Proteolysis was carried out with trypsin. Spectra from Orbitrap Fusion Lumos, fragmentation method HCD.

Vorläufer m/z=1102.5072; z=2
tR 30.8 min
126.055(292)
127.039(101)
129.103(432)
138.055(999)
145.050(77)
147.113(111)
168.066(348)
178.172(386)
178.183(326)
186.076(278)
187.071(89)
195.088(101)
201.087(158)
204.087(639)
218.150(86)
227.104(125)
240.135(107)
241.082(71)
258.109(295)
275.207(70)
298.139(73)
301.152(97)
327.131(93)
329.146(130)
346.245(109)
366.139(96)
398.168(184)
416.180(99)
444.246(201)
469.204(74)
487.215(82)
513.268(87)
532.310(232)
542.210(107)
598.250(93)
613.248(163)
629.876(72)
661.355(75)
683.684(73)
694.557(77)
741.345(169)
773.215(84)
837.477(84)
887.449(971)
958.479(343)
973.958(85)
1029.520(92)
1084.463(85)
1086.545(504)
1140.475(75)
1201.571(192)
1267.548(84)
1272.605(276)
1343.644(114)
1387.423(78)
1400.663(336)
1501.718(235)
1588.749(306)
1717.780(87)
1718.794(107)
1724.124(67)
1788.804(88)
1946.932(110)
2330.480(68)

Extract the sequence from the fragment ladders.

The precursor's neutral mass is 2203.000 Da, given m/z 1102.5072 and charge 2+.

y ions: C-terminus first, starting mass water plus a proton (19.018):
y1 147.113: +128.095 = K
y2 275.207: +128.094 = K
y3 346.245: +71.038 = A
y? 532.310: +186.065 = a gap (could be W, or A + D, or E + G, in either order)
y? 661.355: +129.045 = E
y? 887.449: +226.094 = a gap (could be E + P, in either order)
y? 958.479: +71.030 = A
y? 1029.520: +71.041 = A
y? 1086.545: +57.025 = G
y? 1201.571: +115.026 = D
y? 1272.605: +71.034 = A
y? 1343.644: +71.039 = A
y? 1400.663: +57.019 = G
y? 1501.718: +101.055 = T
y? 1588.749: +87.031 = S
y? 1717.780: +129.031 = E
Delta (MH+ - last y): 486.23 = residues left unassigned

Here is the b series, read from the N-terminus and starting from a proton (1.007):
b? 258.109: +257.102 = a gap (could be A + W, or C(+57.02) + P, or E + Q, in either order)
b? 329.146: +71.037 = A
b? 416.180: +87.034 = S
b? 487.215: +71.035 = A

Sequence with mass gaps: (257.102 Da)ASAESTGAADGAA(226.094 Da)E(186.065 Da)AKK.

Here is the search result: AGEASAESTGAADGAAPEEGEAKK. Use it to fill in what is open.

AGE weighs 257.101, for the gap of 257.102.
PE weighs 226.095, for the gap of 226.094.
GE weighs 186.064, for the gap of 186.065.
Total: 2202.988 Da calculated, 2203.000 Da from the precursor.

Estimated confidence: confident, 99%
Annotation: 887.449 is y8 | 1086.545 is y11 | 129.103 is y1-H2O | 958.479 is y9 | 1400.663 is y15 | 1588.749 is y17 | 258.109 is b3 | 1272.605 is y13 | 1501.718 is y16 | 532.310 is y5 | 1201.571 is y12 | 398.168 is b5-H2O | 613.248 is PEEGEA internal | 201.087 is EA internal | 329.146 is b4 | 227.104 is PE internal | 1343.644 is y14 | 147.113 is y1 | 346.245 is y3 | 542.210 is PEEGE internal | 240.135 is AAP internal | 1718.794 is y18 iso1 | 416.180 is b5 | 301.152 is a4 | 598.250 is b7-H2O | 1029.520 is y10 | 187.071 is GE internal | 1717.780 is y18 | 973.958 is y21^2 | 487.215 is b6 | 661.355 is y6 | 469.204 is b6-H2O | 298.139 is APE internal | 275.207 is y2